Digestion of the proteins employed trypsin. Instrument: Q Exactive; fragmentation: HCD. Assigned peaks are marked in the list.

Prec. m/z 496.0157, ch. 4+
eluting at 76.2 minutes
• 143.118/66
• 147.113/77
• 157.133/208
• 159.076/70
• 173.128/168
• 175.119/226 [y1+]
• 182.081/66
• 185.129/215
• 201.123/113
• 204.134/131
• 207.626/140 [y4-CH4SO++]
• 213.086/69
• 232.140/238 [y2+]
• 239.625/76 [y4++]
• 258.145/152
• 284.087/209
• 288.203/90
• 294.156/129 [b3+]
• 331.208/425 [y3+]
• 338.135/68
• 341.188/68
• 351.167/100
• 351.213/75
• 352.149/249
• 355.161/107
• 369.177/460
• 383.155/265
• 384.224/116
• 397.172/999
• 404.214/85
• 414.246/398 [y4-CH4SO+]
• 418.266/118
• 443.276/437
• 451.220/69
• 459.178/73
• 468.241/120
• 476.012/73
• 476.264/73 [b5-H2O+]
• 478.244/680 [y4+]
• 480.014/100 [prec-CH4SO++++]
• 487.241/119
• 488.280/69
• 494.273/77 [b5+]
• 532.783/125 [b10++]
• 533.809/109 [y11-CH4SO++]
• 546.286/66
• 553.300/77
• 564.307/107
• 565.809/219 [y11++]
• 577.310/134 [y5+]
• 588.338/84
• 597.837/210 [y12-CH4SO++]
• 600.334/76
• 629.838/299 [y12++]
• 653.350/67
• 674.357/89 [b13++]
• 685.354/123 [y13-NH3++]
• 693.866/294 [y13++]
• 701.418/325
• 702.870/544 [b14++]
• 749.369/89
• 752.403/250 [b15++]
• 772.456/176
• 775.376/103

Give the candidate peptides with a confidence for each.
VGHSLTQQGRPVSGVM(ox)VGR, 99%